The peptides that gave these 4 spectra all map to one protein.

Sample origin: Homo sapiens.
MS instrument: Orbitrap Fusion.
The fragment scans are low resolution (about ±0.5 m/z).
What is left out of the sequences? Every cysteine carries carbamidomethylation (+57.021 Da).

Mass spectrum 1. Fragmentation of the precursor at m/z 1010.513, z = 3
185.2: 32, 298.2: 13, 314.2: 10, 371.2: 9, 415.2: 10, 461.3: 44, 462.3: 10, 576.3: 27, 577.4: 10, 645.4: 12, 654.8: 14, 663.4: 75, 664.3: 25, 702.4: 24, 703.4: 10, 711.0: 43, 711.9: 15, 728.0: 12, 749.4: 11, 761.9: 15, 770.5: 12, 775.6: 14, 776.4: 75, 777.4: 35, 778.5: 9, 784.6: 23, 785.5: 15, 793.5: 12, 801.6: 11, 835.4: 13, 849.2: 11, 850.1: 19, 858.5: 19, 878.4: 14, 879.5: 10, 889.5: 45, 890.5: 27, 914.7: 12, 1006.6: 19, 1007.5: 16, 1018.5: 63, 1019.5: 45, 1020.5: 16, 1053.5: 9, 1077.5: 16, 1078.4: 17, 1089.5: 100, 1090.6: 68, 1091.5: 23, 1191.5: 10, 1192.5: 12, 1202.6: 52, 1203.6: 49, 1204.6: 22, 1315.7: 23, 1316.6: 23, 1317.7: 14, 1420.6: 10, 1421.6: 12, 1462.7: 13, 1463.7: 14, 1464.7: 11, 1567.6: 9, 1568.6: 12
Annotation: 185.2: y1, 298.2: y2, 461.3: y3, 576.3: y4, 663.4: y5, 776.4: y6, 889.5: y7, 1018.5: y8, 1089.5: y9, 1202.6: y10, 1315.7: y11, 1462.7: y12, 371.2: b3, 749.4: b6, 878.4: b7, 1077.5: b9, 1191.5: b10, 1420.6: b12, 711.0: b12(2+), 1567.6: b13, 784.6: b13(2+), 914.7: b15(2+), 645.4: y5-H2O, 1006.6: b8 or b17(2+), 462.3: y3 13C, 577.4: y4 13C, 664.3: y5 13C, 777.4: y6 13C, 879.5: b7 13C, 890.5: y7 13C, 1019.5: y8 13C, 1090.6: y9 13C, 1203.6: y10 13C, 1316.6: y11 13C, 1463.7: y12 13C
Best match: IEQLHQEQANNDFFLLAELLSDYIR[+10.0083]
Match probability: 99%
Competing matches: none

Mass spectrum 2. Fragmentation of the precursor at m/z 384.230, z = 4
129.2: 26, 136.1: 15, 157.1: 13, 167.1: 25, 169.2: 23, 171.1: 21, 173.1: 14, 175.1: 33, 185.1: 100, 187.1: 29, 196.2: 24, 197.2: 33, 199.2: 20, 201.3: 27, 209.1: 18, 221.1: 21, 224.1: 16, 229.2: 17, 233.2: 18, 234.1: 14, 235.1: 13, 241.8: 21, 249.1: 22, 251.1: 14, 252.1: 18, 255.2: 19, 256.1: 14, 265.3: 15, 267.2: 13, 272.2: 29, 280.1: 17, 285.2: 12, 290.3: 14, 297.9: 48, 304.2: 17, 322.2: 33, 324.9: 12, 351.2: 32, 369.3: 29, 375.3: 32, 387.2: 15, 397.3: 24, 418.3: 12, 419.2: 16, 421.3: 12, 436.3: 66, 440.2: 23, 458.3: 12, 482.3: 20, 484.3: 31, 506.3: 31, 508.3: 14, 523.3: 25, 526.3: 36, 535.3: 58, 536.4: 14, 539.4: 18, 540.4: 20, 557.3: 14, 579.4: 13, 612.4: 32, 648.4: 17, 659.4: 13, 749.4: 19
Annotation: 185.1: y1, 322.2: y2, 436.3: y3, 535.3: y4, 648.4: y5, 749.4: y6, 375.3: y6(2+), 387.2: b3, 458.3: b4, 557.3: b5, 167.1: y1-H2O, 304.2: y2-H2O, 418.3: y3-H2O, 233.2: b2-NH3, 369.3: b3-H2O, 540.4: b5-NH3, 536.4: y4 13C
Best match: K[+8.0142]LHAVVETLVNHR[+10.0083]
Match probability: 99%
Competing matches: none

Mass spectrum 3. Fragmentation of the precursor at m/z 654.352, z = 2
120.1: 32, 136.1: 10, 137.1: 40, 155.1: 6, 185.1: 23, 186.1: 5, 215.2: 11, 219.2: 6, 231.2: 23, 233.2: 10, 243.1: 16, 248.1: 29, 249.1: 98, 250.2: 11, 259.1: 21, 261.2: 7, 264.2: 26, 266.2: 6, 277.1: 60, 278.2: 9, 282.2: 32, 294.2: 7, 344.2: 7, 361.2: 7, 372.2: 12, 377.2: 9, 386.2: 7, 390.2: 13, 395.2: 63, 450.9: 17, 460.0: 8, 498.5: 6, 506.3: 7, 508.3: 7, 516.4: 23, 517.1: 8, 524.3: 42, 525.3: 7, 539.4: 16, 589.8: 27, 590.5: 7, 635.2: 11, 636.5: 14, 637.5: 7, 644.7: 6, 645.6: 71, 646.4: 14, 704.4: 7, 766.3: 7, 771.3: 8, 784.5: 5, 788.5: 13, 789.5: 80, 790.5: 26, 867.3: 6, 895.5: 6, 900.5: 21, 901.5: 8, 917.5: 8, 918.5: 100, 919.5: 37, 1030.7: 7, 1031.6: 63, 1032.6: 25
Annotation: 185.1: y1, 282.2: y2, 395.2: y3, 524.3: y4, 789.5: y6, 918.5: y7, 460.0: y7(2+), 1031.6: y8, 516.4: y8(2+), 589.8: y9(2+), 277.1: b2, 390.2: b3, 784.5: b6, 264.2: y2-H2O, 377.2: y3-H2O, 506.3: y4-H2O, 386.2: y6-H2O(2+), 900.5: y7-H2O, 450.9: y7-H2O(2+), 259.1: b2-H2O, 372.2: b3-H2O, 766.3: b6-H2O, 895.5: b7-H2O, 249.1: a2, 645.6: p-H2O(2+), 120.1: immonium F, 525.3: y4 13C, 790.5: y6 13C, 919.5: y7 13C, 1032.6: y8 13C
Best match: EFLEK[+8.0142]EELPR[+10.0083]
Match probability: 99%
Competing matches: none

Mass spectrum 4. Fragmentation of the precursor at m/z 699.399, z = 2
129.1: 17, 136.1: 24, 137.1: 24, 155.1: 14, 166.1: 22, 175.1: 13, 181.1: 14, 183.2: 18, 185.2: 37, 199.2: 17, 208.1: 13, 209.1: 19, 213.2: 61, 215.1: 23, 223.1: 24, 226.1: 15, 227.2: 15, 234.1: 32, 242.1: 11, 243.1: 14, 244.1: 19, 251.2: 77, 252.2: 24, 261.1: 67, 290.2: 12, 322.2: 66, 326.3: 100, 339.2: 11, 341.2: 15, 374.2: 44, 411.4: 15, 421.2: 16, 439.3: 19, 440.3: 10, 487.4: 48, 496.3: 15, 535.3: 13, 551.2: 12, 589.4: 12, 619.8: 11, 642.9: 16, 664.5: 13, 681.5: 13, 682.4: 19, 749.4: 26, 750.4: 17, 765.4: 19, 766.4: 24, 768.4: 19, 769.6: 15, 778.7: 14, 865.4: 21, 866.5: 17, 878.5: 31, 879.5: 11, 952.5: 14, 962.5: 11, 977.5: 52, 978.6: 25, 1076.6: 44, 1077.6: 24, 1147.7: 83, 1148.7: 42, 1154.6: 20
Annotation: 185.2: y1, 535.3: y4, 749.4: y6, 878.5: y7, 977.5: y8, 1076.6: y9, 1147.7: y10, 642.9: y11(2+), 251.2: b2, 421.2: b4, 962.5: b9, 223.1: a2, 322.2: y2 or b3, 879.5: y7 13C, 978.6: y8 13C, 1077.6: y9 13C, 1148.7: y10 13C
Best match: LHAVVETLVNHR[+10.0083]
Match probability: 99%
Competing matches: none

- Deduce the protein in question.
  Sorting nexin-1 (SNX1, Q13596).

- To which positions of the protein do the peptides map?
  EFLEKEELPR (263-272), KLHAVVETLVNHR (325-337), LHAVVETLVNHR (326-337), IEQLHQEQANNDFFLLAELLSDYIR (377-401).

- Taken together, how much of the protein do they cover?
  Coverage by residue: 48 of 522 (9%).